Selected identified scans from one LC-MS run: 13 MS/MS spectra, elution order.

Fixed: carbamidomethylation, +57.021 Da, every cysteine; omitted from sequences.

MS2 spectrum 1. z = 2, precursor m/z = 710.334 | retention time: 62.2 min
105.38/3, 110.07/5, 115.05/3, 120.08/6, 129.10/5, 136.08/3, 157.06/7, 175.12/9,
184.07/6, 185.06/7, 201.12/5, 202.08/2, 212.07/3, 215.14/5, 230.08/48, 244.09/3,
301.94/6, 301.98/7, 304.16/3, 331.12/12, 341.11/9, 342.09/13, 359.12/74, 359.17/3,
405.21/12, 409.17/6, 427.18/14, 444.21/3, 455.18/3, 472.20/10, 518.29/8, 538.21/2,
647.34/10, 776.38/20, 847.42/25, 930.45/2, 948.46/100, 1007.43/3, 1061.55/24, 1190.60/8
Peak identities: y1 (175.12) | y2 (304.16) | y3 (405.21) | y4 (518.29) | y5 (647.34) | y6 (776.38) | y7 (847.42) | y8 (948.46) | y9 (1061.55) | y10 (1190.60) | b2 (230.08) | b3 (359.12) | b4 (472.20) | y8-18 (930.45) | b2-18 (212.07) | b3-18 (341.11) | b3-17 (342.09) | b4-17 (455.18) | a2 (202.08) | a3 (331.12) | a4 (444.21) | internal IT (215.14)
Putative IDs:
#1 NN(deam)EITAEEITER (prob. 0.85)
#2 N(deam)NEITAEEITER (prob. 0.15)

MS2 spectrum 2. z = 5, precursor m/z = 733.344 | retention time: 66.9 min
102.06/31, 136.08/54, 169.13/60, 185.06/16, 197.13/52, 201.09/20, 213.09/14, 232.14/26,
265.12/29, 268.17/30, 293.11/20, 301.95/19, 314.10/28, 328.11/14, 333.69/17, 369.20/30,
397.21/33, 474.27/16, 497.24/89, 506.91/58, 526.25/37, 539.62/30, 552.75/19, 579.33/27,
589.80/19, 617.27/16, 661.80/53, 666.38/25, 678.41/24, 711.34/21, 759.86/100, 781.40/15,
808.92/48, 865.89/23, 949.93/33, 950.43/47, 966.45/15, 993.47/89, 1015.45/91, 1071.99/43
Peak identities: y2 (232.14) | y3 (369.20) | y5 (579.33) | y6 (666.38) | y6^2 (333.69) | y7 (781.40) | y9 (993.47) | y9^2 (497.24) | y12^2 (661.80) | y13^2 (711.34) | y14^2 (759.86) | y14^3 (506.91) | b2 (293.11) | b15^2 (865.89) | b17^2 (949.93) | b18^2 (1015.45) | b19^2 (1071.99) | y10-18^2 (552.75) | y11-18^2 (617.27) | a2 (265.12) | internal PV-28 (169.13) | internal PV (197.13) | internal AE (201.09) | internal PD (213.09) | internal PVA (268.17) | internal PDD (328.11) | internal PVAE (397.21) | internal PVAEE (526.25) | immonium E (102.06) | immonium Y (136.08) | b17^2 iso1 (950.43)
Putative IDs:
#1 YEEM(ox)NKPSAPLTSHEPAMIPVAEEPDDSPIHGR picked at isotope +2 (prob. 0.85)
#2 another sequence or form (prob. 0.15)

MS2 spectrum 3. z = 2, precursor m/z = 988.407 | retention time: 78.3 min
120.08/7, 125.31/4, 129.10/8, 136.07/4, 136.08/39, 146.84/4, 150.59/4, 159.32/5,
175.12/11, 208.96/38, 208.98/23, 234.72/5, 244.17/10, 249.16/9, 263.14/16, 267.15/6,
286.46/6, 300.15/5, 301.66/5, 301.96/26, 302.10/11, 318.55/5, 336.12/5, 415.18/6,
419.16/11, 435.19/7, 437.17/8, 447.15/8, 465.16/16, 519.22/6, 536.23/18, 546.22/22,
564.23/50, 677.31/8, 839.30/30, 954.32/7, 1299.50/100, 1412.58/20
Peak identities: y7 (839.30) | y8 (954.32) | y11 (1299.50) | y12 (1412.58) | b3 (302.10) | b4 (465.16) | b5 (564.23) | b6 (677.31) | y1-18 (129.10) | y3-17 (419.16) | b4-18 (447.15) | b5-18 (546.22) | a4 (437.17) | a5 (536.23) | internal YV (263.14) | internal GDY (336.12) | internal GDYV (435.19) | immonium F (120.08) | immonium Y (136.08)
Putative IDs:
#1 EGDYVIPTFN(deam)GECGECK (prob. 0.90)

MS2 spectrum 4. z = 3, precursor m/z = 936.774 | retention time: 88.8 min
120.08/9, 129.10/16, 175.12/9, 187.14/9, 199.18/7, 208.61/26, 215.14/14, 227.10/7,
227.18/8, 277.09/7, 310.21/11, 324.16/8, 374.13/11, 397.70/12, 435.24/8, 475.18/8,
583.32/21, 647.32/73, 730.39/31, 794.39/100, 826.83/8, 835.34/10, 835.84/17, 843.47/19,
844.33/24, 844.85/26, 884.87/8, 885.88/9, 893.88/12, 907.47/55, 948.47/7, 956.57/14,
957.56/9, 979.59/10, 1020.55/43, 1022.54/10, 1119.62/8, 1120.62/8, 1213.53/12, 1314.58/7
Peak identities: y1 (175.12) | y3 (435.24) | y5 (647.32) | y5^2 (324.16) | y6 (794.39) | y6^2 (397.70) | y7 (907.47) | y8 (1020.55) | y9 (1119.62) | b2 (215.14) | b11 (1213.53) | b17^2 (893.88) | y5-64 (583.32) | y6-64 (730.39) | y7-64 (843.47) | b3-18 (310.21) | b16-18^2 (835.34) | b16-17^2 (835.84) | b17-18^2 (884.87) | a2 (187.14) | internal LI-28 (199.18) | internal LI (227.18) | internal SNGD (374.13) | immonium F (120.08) | y9 iso1 (1120.62)
Putative IDs:
#1 LTICEGHDGTETSNGDVLIFPDM(ox)IR picked at isotope +2 (prob. 0.85)
#2 another sequence or form (prob. 0.15)

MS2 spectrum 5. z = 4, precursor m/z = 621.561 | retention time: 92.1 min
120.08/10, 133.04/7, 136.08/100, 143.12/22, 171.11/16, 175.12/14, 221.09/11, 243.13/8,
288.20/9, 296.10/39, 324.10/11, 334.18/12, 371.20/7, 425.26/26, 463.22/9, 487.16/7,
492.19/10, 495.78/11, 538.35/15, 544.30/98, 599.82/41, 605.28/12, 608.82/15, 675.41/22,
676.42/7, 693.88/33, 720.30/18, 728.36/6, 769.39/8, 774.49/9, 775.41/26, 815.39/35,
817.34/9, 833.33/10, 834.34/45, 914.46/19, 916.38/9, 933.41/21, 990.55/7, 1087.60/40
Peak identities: y1 (175.12) | y2 (288.20) | y3 (425.26) | y4 (538.35) | y5 (675.41) | y8 (990.55) | y8^2 (495.78) | y9 (1087.60) | y9^2 (544.30) | y10^2 (608.82) | y12^2 (693.88) | y13^2 (775.41) | b4 (492.19) | b5 (605.28) | b6 (720.30) | b7 (834.34) | b8 (933.41) | y10-18^2 (599.82) | b8-17 (916.38) | a1 (133.04) | internal GI-28 (143.12) | internal GI (171.11) | internal YG (221.09) | internal IE (243.13) | internal YGI (334.18) | internal SFLD (463.22) | immonium F (120.08) | immonium Y (136.08)
Putative IDs:
#1 CPSFLDNVYGIEPSEVHIHIR picked at isotope +1 (prob. 0.98)

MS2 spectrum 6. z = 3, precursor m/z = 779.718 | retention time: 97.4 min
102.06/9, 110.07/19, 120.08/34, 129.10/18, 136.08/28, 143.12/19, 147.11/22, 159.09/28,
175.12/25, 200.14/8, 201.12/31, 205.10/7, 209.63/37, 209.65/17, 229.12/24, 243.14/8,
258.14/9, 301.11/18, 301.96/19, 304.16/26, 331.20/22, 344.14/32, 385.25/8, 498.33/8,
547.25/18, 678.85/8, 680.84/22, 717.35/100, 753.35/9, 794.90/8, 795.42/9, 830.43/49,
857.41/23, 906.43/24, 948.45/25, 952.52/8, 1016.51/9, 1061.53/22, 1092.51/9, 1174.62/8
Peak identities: y1 (175.12) | y2 (304.16) | y4 (547.25) | y6 (717.35) | y7 (830.43) | b8 (906.43) | b9 (1092.51) | b13^2 (753.35) | internal GEN (301.11) | immonium E (102.06) | immonium Y (136.08) | immonium W (159.09)
Putative IDs:
#1 SSSDRPYLWGENLLGLQDER picked at isotope +2 (prob. 0.90)

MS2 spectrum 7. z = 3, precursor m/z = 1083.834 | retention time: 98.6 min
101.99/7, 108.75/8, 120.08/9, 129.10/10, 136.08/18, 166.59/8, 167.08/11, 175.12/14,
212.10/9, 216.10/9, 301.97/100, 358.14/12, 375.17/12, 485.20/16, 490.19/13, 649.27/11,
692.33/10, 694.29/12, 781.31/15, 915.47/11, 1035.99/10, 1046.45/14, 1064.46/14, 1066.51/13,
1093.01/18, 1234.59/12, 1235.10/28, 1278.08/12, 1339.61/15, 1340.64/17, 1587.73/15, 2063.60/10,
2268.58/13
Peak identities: y1 (175.12) | y5 (692.33) | y11 (1339.61) | y13 (1587.73) | y19^2 (1093.01) | y22^2 (1234.59) | y23^2 (1278.08) | b2 (212.10) | b3 (375.17) | b4 (490.19) | b6 (694.29) | b7 (781.31) | b10 (1064.46) | y18-17^2 (1035.99) | b3-17 (358.14) | b10-18 (1046.45) | internal PSGEN (485.20) | immonium F (120.08) | immonium Y (136.08) | y22^2 iso1 (1235.10)
Putative IDs:
#1 NPYDGFSPSVPSGENLTFGTDNFIEMEKR picked at isotope +1 (prob. 0.90)

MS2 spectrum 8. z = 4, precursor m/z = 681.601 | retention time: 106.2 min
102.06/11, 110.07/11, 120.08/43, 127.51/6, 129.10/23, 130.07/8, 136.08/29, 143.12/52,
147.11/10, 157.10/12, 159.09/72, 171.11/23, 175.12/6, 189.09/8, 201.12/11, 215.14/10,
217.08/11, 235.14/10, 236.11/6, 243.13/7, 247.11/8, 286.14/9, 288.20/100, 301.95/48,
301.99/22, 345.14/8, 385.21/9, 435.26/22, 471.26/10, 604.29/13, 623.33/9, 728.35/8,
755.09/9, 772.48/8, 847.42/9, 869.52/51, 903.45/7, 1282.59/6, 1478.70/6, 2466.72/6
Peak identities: y1 (175.12) | y2 (288.20) | y7 (772.48) | y8 (869.52) | y8^2 (435.26) | b2 (157.10) | b4 (385.21) | a2 (129.10) | internal GL-28 (143.12) | internal GL (171.11) | internal DT-28 (189.09) | internal DT (217.08) | internal GLD (286.14) | immonium E (102.06) | immonium H (110.07) | immonium W (159.09)
Putative IDs:
#1 VGLDTAEAQHLMDGLDWPGAIKDIR picked at isotope +2 (prob. 0.90)

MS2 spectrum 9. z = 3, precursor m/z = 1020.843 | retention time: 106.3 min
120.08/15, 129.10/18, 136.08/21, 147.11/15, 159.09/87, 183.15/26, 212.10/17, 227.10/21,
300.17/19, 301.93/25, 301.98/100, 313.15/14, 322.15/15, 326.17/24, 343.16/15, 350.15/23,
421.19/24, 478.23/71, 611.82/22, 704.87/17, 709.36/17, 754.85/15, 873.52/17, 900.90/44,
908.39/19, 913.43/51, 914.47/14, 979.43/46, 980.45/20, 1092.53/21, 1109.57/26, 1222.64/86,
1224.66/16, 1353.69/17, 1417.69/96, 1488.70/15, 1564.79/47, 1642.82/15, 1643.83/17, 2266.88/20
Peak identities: y1 (147.11) | y7 (908.39) | y8 (979.43) | y9 (1092.53) | y12 (1417.69) | y12^2 (709.36) | y13 (1488.70) | b9 (913.43) | b11 (1109.57) | b12 (1222.64) | b12^2 (611.82) | b13^2 (704.87) | b15 (1642.82) | y1-18 (129.10) | y12-64 (1353.69) | internal PE (227.10) | internal IW (300.17) | internal WY-28 (322.15) | internal PEV (326.17) | internal WY (350.15) | internal WYA (421.19) | immonium Y (136.08) | immonium W (159.09) | b15 iso1 (1643.83)
Putative IDs:
#1 ASSRPTTPDPVIWYAPEVLAEM(ox)EQDLK picked at isotope +1 (prob. 0.90)

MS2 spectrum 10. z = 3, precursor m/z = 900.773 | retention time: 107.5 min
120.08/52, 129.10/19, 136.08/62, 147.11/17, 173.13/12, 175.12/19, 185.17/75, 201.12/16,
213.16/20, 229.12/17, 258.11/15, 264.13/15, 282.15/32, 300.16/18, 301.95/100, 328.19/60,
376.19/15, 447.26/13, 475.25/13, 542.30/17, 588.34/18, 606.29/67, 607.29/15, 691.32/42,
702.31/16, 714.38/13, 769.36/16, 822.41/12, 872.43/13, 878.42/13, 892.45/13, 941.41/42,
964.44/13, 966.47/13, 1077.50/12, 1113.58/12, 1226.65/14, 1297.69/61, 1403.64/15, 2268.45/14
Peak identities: y1 (147.11) | y5 (606.29) | y6 (769.36) | y8 (941.41) | y12 (1403.64) | y12^2 (702.31) | b2 (213.16) | b3 (328.19) | b4 (475.25) | b5 (588.34) | b9 (1113.58) | b10 (1226.65) | b11 (1297.69) | b17^2 (966.47) | y1-18 (129.10) | y5-64 (542.30) | a2 (185.17) | a4 (447.26) | internal LD-28 (201.12) | internal LD (229.12) | internal PTT-18 (282.15) | internal PTT (300.16) | internal LDF (376.19) | immonium F (120.08) | immonium Y (136.08)
Putative IDs:
#1 VLDFILGW(diox)HLAPTTYGDYPQSM(ox)K (prob. 0.85)
#2 another sequence or form (prob. 0.15)

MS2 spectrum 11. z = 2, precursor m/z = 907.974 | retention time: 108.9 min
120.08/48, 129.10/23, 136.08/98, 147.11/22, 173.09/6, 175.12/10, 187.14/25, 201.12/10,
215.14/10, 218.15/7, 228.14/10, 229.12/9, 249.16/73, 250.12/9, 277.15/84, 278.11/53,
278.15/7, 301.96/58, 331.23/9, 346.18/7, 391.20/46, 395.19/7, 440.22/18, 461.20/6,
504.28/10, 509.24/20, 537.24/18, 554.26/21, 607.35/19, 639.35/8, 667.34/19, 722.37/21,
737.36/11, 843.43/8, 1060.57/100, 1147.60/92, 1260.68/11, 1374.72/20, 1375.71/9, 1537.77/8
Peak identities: y1 (147.11) | y2 (218.15) | y3 (331.23) | y5 (607.35) | y6 (722.37) | y9 (1060.57) | y10 (1147.60) | y11 (1260.68) | y12 (1374.72) | y13 (1537.77) | b2 (277.15) | b3 (440.22) | b4 (554.26) | b5 (667.34) | y1-18 (129.10) | y2-17 (201.12) | b4-17 (537.24) | b6-17 (737.36) | a2 (249.16) | a5 (639.35) | internal NL (228.14) | internal YN-28 (250.12) | internal YN (278.11) | internal LYN (391.20) | internal LYNL (504.28) | immonium F (120.08) | immonium Y (136.08)
Putative IDs:
#1 YLYNLSPLQDFELAK picked at isotope +1 (prob. 0.99)

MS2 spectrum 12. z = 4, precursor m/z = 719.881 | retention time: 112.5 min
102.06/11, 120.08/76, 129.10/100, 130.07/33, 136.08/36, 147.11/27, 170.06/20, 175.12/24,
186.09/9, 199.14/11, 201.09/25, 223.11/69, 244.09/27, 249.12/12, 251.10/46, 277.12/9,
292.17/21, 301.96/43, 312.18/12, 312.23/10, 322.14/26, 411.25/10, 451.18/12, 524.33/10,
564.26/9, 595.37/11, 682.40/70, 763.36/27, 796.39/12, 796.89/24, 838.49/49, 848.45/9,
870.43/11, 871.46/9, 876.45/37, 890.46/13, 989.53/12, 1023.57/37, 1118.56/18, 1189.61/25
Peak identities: y1 (175.12) | y2 (312.18) | y3 (411.25) | y4 (524.33) | y5 (595.37) | y6 (682.40) | y8 (838.49) | y10 (1023.57) | b2 (292.17) | b13^2 (796.39) | immonium E (102.06) | immonium F (120.08) | immonium Y (136.08) | b13^2 iso1 (796.89)
Putative IDs:
#1 KYPIGPEHYTLYEFIGQGVSALVHR picked at isotope +2 (prob. 0.90)

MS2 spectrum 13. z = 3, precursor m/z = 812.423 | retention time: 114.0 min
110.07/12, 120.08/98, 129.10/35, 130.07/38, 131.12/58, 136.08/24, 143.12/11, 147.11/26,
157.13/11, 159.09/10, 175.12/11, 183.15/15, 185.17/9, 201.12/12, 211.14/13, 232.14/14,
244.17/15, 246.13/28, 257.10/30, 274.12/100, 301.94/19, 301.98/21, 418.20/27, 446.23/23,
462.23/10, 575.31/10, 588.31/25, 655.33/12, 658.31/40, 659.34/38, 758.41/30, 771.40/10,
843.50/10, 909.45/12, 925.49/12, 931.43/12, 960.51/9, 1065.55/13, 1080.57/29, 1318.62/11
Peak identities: y1 (175.12) | y4 (446.23) | y6 (658.31) | y7 (771.40) | y8 (931.43) | y19^2 (1080.57) | b2 (274.12) | a2 (246.13) | immonium H (110.07) | immonium W (159.09)
Putative IDs:
#1 ICPLPATHLLWSLCLPDGVDR picked at isotope +2 (prob. 0.90)

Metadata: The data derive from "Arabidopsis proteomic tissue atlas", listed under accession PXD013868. Taxon: Arabidopsis thaliana. Recorded for this sample: strain: Columbia-0; genotype: wild type. The proteins had been digested by trypsin. Fragmentation was carried out by HCD, with Q Exactive HF as the instrument.